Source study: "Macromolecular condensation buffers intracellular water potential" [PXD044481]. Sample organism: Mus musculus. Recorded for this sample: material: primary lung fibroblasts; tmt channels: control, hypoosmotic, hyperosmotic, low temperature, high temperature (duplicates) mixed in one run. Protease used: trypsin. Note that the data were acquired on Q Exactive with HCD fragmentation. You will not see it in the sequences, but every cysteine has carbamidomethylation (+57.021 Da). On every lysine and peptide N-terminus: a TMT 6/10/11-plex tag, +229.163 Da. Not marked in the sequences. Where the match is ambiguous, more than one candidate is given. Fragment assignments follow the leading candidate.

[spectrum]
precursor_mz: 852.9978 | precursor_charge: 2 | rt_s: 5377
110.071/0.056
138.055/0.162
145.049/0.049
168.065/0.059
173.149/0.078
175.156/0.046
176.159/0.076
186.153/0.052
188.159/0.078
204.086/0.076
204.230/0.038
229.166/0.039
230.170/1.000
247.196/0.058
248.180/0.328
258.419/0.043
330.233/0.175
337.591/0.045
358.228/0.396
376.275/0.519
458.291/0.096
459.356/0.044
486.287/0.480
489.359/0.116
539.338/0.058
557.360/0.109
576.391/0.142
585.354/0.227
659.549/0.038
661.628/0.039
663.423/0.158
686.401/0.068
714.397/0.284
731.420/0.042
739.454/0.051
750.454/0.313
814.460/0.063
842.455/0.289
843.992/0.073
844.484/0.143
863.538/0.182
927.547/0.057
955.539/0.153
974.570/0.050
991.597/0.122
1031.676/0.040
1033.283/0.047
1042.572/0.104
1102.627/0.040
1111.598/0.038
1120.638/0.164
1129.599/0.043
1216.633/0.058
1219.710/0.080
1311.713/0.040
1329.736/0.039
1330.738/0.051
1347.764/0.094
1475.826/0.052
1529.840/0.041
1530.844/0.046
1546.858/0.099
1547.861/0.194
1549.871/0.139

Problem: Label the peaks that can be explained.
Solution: y1+ 376.275, y2+ 489.359, y3+ 576.391, y4+ 663.423, y5+ 750.454, y6+ 863.538, y7+ 991.597, y8+ 1120.638, y9+ 1219.710, y10+ 1347.764, b1+ 358.228, b2+ 486.287, b3+ 585.354, b4+ 714.397, b5+ 842.455, b6+ 955.539, b7+ 1042.572, b8+ 1129.599, b9+ 1216.633, y7-NH3+ 974.570, y8-H2O+ 1102.627, y10-NH3+ 1330.738, b8-H2O+ 1111.598, b10-H2O+ 1311.713, a1+ 330.233, a2+ 458.291, a3+ 557.360, a4+ 686.401, a5+ 814.460, a6+ 927.547, parent-H2O++ 843.992, parent-NH3++ 844.484, cleaved tag 230.170

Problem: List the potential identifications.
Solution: QQVEQLSSSLK, probability 99%

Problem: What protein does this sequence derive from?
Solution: Nuclear mitotic apparatus protein 1 (Numa1, E9Q7G0), residues 545 to 555.